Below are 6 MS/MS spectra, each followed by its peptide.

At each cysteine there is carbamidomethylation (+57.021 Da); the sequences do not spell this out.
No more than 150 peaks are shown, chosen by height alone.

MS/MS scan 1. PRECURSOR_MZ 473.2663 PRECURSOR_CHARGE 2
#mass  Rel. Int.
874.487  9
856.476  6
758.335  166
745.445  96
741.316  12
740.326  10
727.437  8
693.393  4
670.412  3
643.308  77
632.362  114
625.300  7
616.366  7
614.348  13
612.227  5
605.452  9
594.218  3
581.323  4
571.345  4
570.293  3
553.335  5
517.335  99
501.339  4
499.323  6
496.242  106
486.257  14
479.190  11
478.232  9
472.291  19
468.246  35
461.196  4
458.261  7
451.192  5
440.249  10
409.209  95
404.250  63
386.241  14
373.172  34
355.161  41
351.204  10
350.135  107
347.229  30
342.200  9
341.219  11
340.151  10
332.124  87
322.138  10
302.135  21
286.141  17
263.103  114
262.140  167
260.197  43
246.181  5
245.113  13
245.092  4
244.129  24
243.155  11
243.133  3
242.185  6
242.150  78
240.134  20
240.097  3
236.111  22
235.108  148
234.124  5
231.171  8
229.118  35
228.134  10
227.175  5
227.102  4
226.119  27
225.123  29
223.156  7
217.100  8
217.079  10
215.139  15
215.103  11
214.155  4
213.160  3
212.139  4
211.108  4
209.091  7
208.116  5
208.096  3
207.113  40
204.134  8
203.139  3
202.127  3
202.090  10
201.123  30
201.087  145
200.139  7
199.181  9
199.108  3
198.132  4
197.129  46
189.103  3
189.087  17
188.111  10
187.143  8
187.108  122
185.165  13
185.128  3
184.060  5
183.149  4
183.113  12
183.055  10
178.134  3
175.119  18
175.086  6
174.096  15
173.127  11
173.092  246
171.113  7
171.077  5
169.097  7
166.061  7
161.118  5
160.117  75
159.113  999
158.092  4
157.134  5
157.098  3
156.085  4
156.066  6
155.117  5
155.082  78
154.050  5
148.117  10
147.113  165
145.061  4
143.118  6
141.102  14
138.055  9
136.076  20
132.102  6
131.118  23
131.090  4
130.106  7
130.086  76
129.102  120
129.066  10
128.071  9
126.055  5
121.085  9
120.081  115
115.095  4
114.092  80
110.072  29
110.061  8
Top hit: AEIDLGSIK
Estimated confidence: very high
Modifications: none | Error: +0.2 ppm | Intensity explained: 27%
Assigned peaks: a(2) at 173.092, y(1) at 147.113, b(2) at 201.087, y(1)-18 at 129.102, y(6) at 632.362, y(5) at 517.335, y(7) at 745.445, y(1)-17 at 130.086, y(4) at 404.250, y(2) at 260.197, internal DLGS at 373.172, y(3) at 347.229, internal DLG at 286.141, a(2) isotope at 174.096, y(4)-18 at 386.241, y(6)-18 at 614.348, y(1) isotope at 148.117, b(2) isotope at 202.090, internal IDL at 342.200, y(8) at 874.487, y(7)-18 at 727.437, y(1)-18 isotope at 130.106, y(5)-18 at 499.323, y(8)-18 at 856.476, y(2)-18 at 242.185, y(1)-17 isotope at 131.090

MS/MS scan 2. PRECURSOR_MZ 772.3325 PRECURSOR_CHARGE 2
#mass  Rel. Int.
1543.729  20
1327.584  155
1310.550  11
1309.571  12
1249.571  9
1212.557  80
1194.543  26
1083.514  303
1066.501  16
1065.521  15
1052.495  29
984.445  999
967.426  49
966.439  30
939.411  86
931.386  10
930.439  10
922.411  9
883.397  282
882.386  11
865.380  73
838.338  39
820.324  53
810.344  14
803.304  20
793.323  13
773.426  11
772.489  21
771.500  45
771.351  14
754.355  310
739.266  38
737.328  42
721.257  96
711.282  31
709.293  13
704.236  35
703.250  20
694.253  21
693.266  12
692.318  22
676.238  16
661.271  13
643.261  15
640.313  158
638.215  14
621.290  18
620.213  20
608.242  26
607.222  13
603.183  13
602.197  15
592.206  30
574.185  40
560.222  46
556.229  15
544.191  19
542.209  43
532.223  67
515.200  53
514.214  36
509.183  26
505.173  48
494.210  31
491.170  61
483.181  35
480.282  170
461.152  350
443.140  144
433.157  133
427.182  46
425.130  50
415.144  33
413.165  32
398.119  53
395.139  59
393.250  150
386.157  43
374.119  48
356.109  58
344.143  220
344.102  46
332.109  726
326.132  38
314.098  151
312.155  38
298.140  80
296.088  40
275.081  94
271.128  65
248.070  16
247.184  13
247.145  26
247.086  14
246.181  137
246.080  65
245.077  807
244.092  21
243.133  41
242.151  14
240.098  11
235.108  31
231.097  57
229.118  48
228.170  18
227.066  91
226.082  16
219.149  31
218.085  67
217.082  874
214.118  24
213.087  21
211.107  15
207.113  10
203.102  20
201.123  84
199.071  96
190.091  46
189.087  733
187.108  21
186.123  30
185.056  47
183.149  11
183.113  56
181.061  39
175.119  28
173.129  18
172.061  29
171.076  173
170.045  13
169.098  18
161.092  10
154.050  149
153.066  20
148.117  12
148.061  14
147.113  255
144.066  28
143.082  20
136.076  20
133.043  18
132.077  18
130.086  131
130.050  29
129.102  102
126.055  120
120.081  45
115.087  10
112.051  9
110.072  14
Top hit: SEDEVTENCSFVK
Estimated confidence: very high
Modifications: only the fixed ones | Error: -0.2 ppm | Intensity explained: 78%
Assigned peaks: y(8) at 984.445, b(2) at 217.082, internal ED at 245.077, a(2) at 189.087, b(3) at 332.109, b(4) at 461.152, y(6) at 754.355, y(9) at 1083.514, y(7) at 883.397, y(1) at 147.113, internal DEV at 344.143, y(4) at 480.282, y(5) at 640.313, y(11) at 1327.584, b(3)-18 at 314.098, y(3) at 393.250, b(4)-18 at 443.140, y(2) at 246.181, a(4) at 433.157, y(1)-17 at 130.086, y(1)-18 at 129.102, b(2)-18 at 199.071, internal NC at 275.081, internal ED-18 at 227.066, internal VT at 201.123, y(10) at 1212.557, y(7)-18 at 865.380, b(2) isotope at 218.085, a(5) at 532.223, internal ED isotope at 246.080, internal CSF at 395.139, internal EDE-18 at 356.109, internal TE at 231.097, internal VT-18 at 183.113, y(8)-17 at 967.426, internal EDE at 374.119, internal TENC at 505.173, internal EV at 229.118, b(5) at 560.222, a(2) isotope at 190.091, Imm-F at 120.081, b(5)-18 at 542.209, y(6)-17 at 737.328, internal DEV-18 at 326.132, internal FV-28 at 219.149, internal SF at 235.108, internal CSFV at 494.210, y(8)-18 at 966.439, internal NCSF at 509.183, internal FV at 247.145, y(10)-18 at 1194.543, internal EN at 244.092, internal TE-18 at 213.087, internal TE-28 at 203.102, internal VT-28 at 173.129, Imm-C(cam) at 133.043, y(2)-18 at 228.170, internal EN-18 at 226.082, internal CS at 248.070, b(6)-18 at 643.261, internal EV-18 at 211.107, internal NC-28 at 247.086, b(6) at 661.271, y(2) isotope at 247.184, y(11)-18 at 1309.571, y(1) isotope at 148.117, y(11)-17 at 1310.550, internal SF-28 at 207.113

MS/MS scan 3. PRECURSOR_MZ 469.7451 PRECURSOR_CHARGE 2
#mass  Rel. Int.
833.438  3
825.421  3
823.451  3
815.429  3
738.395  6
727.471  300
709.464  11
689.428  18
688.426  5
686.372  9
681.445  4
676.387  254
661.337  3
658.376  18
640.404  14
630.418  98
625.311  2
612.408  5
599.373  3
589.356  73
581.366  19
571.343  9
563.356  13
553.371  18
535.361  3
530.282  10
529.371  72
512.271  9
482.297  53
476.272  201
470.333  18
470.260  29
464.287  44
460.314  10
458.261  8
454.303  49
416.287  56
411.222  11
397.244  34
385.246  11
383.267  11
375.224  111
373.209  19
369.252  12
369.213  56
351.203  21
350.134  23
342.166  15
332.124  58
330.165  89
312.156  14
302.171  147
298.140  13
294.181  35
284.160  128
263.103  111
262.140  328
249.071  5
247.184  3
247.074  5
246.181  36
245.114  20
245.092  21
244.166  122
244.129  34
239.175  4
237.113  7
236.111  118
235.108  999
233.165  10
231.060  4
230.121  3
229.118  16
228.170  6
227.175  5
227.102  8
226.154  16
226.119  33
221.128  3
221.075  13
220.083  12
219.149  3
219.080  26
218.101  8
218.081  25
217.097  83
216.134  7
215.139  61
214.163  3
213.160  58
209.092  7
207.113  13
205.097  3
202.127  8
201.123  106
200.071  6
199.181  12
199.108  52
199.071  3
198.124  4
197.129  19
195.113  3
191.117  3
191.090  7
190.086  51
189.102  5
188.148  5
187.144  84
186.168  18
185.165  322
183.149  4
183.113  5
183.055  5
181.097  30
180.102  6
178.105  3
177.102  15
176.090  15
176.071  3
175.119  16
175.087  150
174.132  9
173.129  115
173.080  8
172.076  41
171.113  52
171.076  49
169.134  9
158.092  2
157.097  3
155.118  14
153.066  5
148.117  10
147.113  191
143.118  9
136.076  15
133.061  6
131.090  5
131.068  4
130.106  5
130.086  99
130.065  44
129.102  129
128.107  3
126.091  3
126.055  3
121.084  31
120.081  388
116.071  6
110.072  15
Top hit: DFSITIDK
Estimated confidence: very high
Modifications: none | Error: -0.0 ppm | Intensity explained: 60%
Assigned peaks: a(2) at 235.108, Imm-F at 120.081, y(2) at 262.140, y(6) at 676.387, y(4) at 476.272, y(1) at 147.113, internal SIT at 302.171, y(1)-18 at 129.102, internal SIT-18 at 284.160, a(2) isotope at 236.111, internal SI-28 at 173.129, y(3) at 375.224, b(2) at 263.103, internal SI at 201.123, y(1)-17 at 130.086, internal TID at 330.165, internal IT-28 at 187.144, y(5) at 589.356, internal IT at 215.139, b(3)-18 at 332.124, y(2)-18 at 244.129, Imm-F isotope at 121.084, b(3) at 350.134, b(2)-18 at 245.092, y(2)-17 at 245.114, internal IT-18 at 197.129, y(6)-18 at 658.376, internal ID at 229.118, internal TID-18 at 312.156, y(1) isotope at 148.117, internal SI-28 isotope at 174.132, y(5)-18 at 571.343, y(4)-18 at 458.261, internal SI isotope at 202.127, a(2) 2nd isotope at 237.113, internal IT-28 isotope at 188.148, internal SI-18 at 183.113, y(1)-18 isotope at 130.106, y(1)-17 isotope at 131.090, internal ID isotope at 230.121, y(7) at 823.451

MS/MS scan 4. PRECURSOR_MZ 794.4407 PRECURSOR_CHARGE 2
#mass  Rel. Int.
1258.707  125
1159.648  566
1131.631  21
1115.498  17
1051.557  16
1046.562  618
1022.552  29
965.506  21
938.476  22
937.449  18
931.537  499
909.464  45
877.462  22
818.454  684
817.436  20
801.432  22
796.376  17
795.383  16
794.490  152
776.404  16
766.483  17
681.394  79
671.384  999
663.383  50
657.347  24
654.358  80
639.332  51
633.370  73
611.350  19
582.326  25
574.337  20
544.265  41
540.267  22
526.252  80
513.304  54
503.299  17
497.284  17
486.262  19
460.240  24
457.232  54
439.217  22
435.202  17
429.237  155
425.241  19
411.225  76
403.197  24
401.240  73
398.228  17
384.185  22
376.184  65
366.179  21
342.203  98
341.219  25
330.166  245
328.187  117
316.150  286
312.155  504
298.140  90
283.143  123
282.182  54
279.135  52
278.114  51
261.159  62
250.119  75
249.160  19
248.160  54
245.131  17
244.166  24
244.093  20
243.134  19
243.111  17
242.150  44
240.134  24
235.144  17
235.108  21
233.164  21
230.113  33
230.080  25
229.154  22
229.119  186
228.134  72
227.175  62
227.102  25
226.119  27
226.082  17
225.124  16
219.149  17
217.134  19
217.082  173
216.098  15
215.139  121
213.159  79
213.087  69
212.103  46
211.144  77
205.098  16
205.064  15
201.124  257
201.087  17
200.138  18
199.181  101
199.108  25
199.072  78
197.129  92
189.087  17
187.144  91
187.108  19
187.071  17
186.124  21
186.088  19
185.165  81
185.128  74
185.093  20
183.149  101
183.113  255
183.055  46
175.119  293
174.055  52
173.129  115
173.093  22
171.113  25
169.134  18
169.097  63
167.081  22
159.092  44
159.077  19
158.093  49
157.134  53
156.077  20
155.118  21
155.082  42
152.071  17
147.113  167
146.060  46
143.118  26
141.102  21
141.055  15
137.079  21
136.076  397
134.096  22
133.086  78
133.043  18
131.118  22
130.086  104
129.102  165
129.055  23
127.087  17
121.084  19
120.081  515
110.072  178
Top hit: ISEVLDLFPASQLR
Estimated confidence: very high
Modifications: none | Error: +0.0 ppm | Intensity explained: 63%
Assigned peaks: y(6) at 671.384, y(7) at 818.454, y(9) at 1046.562, y(10) at 1159.648, Imm-F at 120.081, b(3)-18 at 312.155, y(8) at 931.537, y(1) at 175.119, internal SEV at 316.150, b(2) at 201.124, b(2)-18 at 183.113, b(3) at 330.166, internal EV at 229.119, internal SE at 217.082, b(4) at 429.237, y(11) at 1258.707, internal VLD at 328.187, a(2) at 173.129, internal EVL at 342.203, internal SEV-18 at 298.140, internal VL-28 at 185.165, y(6)-17 at 654.358, internal VL at 213.159, internal SE-18 at 199.072, b(4)-18 at 411.225, a(4) at 401.240, internal DLF at 376.184, internal PA at 169.097, internal LF at 261.159, internal EVLD at 457.232, b(6)-18 at 639.332, y(1)-17 at 158.093, internal QL at 242.150, b(6) at 657.347, internal FPAS at 403.197, y(7)-17 at 801.432, internal PA-28 at 141.102, internal LF-28 at 233.164, y(5) at 574.337, internal AS at 159.077, internal FP-28 at 217.134, Imm-F isotope at 121.084, internal FP at 245.131, y(4) at 503.299, internal SE-28 at 189.087, internal SQ at 216.098

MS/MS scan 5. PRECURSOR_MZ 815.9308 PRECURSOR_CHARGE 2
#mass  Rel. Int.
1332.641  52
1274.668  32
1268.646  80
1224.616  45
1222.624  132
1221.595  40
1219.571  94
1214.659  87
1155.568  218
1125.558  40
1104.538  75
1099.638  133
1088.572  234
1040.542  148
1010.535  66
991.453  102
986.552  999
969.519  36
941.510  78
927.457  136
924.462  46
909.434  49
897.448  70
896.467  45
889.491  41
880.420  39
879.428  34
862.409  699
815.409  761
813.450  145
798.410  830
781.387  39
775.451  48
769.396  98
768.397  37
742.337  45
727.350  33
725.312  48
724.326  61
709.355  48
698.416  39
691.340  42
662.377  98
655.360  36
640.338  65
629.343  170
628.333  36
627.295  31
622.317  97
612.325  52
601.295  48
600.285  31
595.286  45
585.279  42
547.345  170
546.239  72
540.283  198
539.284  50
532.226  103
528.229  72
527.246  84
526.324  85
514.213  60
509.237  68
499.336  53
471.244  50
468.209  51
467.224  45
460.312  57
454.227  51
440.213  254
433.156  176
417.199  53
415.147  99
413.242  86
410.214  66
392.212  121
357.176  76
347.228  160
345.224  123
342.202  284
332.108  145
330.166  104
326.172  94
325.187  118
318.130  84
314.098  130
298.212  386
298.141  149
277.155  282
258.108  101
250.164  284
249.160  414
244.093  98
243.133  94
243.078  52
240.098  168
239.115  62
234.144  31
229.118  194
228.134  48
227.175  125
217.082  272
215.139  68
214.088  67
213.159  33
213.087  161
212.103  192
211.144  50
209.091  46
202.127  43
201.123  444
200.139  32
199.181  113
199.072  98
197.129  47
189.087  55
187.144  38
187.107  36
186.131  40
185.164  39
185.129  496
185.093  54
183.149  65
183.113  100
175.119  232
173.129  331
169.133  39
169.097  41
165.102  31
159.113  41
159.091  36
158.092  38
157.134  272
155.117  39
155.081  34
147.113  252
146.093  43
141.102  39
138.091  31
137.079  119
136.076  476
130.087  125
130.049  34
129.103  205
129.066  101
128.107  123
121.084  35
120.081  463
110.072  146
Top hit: VTDTDLPNLDSISLK
Estimated confidence: very high
Modifications: none | Error: +0.6 ppm | Intensity explained: 26%
Assigned peaks: y(9) at 986.552, b(2) at 201.123, a(2) at 173.129, internal DLPN at 440.213, y(1) at 147.113, y(1)-18 at 129.103, internal TDTD at 433.156, y(5) at 547.345, y(3) at 347.228, b(3)-18 at 298.141, internal DTD at 332.108, y(10) at 1099.638, internal DTD-18 at 314.098, y(1)-17 at 130.087, internal LPN at 325.187, internal TDL at 330.166, b(5) at 532.226, b(2)-18 at 183.113, y(6) at 662.377, internal DLP at 326.172, y(11) at 1214.659, internal TDT at 318.130, internal PNLDS at 527.246, b(5)-18 at 514.213, y(4) at 460.312, b(4) at 417.199, y(7) at 775.451, b(2) isotope at 202.127, y(8) at 889.491, y(9)-17 at 969.519, b(6)-18 at 627.295

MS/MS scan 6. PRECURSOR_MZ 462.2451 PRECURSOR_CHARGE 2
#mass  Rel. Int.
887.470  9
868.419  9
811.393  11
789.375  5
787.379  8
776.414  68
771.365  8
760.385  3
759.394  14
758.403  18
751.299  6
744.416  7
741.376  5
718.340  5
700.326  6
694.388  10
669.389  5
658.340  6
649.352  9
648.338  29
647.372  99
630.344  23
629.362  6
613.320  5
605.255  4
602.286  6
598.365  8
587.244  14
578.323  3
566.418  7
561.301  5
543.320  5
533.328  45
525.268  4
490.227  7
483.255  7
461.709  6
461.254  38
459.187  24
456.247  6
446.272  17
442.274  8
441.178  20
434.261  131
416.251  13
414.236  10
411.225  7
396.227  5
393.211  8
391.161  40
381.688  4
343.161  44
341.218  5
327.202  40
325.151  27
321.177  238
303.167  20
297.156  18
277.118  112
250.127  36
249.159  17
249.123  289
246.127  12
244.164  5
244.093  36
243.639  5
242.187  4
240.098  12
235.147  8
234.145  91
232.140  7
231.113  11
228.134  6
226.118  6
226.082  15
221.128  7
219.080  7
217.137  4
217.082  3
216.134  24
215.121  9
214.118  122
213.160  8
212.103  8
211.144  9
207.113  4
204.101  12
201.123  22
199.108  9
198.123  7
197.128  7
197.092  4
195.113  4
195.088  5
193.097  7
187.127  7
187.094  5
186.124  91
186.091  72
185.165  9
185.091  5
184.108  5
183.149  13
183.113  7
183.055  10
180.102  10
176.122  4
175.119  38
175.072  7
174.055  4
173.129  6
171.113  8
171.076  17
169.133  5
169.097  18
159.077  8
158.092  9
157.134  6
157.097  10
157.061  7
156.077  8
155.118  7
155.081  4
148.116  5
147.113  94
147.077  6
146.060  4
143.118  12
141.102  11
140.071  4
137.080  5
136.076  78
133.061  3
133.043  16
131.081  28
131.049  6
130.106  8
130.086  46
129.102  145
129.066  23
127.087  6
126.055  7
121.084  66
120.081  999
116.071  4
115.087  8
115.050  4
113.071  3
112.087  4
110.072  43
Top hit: FENVISSK
Estimated confidence: very high
Modifications: none | Error: -0.4 ppm | Intensity explained: 74%
Assigned peaks: Imm-F at 120.081, a(2) at 249.123, y(3) at 321.177, y(1)-18 at 129.102, y(4) at 434.261, internal NV at 214.118, b(2) at 277.118, y(6) at 647.372, y(1) at 147.113, internal NV-28 at 186.124, y(2) at 234.145, y(7) at 776.414, Imm-F isotope at 121.084, y(1)-17 at 130.086, y(5) at 533.328, internal ENV at 343.161, b(3) at 391.161, internal NVI at 327.202, internal EN at 244.093, a(2) isotope at 250.127, internal ENV-18 at 325.151, y(2)-18 at 216.134, y(6)-17 at 630.344, internal IS at 201.123, y(3)-18 at 303.167, y(7)-18 at 758.403, internal EN-18 at 226.082, y(7)-17 at 759.394, y(4)-18 at 416.251, internal NVIS at 414.236, internal VI-28 at 185.165, internal NV isotope at 215.121, y(1)-18 isotope at 130.106, internal VI at 213.160, y(2) isotope at 235.147, b(4) at 490.227, internal NV-28 isotope at 187.127, internal SS-18 at 157.061, internal SS at 175.072, internal IS-18 at 183.113, internal ENVI at 456.247, internal IS-28 at 173.129, internal SS-28 at 147.077, y(6)-18 at 629.362, y(1) isotope at 148.116, y(2)-18 isotope at 217.137

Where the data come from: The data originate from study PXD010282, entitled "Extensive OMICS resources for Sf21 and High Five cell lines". Species in the dataset: Spodoptera frugiperda and Trichoplusia ni. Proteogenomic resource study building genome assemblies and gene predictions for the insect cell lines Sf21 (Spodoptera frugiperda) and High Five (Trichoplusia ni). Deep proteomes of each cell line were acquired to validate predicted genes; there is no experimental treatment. Digestion protease: trypsin. Where isotope peaks gave a fragment's charge, it was converted to its singly charged m/z.